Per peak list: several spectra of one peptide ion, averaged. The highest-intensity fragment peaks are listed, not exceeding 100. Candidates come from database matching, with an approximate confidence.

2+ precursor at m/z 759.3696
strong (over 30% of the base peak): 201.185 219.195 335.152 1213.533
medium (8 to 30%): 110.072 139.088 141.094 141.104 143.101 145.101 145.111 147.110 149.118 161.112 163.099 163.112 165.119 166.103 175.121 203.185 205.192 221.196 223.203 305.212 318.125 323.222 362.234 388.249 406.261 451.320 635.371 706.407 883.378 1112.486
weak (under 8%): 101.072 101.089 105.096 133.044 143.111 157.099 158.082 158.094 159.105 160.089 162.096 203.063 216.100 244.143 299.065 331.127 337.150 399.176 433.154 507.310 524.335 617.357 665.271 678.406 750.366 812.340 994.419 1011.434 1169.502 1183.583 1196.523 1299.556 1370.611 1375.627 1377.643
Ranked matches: {"(+304.21)-TTQAFSQDC(+57.02)R": "99%"}
Modifications: an iTRAQ 8-plex tag on the N-terminus and carbamidomethylation on C9
Molecular formula: C55[13C]7H100N19[15N]O22S
Calculated mass: 1516.7247 Da
Intensity explained: 35%
Cleavages seen: 7 of 9
Source protein: Dihydroxy-acid dehydratase (ilvD, P05791)
Location: 387-396
Protein's organism: Escherichia coli
Identified fragments:
m/z 175.121: y1
m/z 335.152: y2
m/z 665.271: y5
m/z 812.340: y6
m/z 883.378: y7
m/z 1011.434: y8
m/z 1112.486: y9
m/z 406.261: b1
m/z 507.310: b2
m/z 635.371: b3
m/z 706.407: b4
m/z 158.094: y1-NH3
m/z 318.125: y2-NH3
m/z 433.154: y3-NH3
m/z 994.419: y8-NH3
m/z 617.357: b3-H2O
m/z 678.406: a4
m/z 750.366: precursor-H2O++
m/z 331.127: internal SQD
m/z 101.072: immonium Q
m/z 133.044: immonium C(cam)
m/z 305.212: intact tag

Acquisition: Taxonomy: Escherichia coli. Fragmentation was carried out by HCD.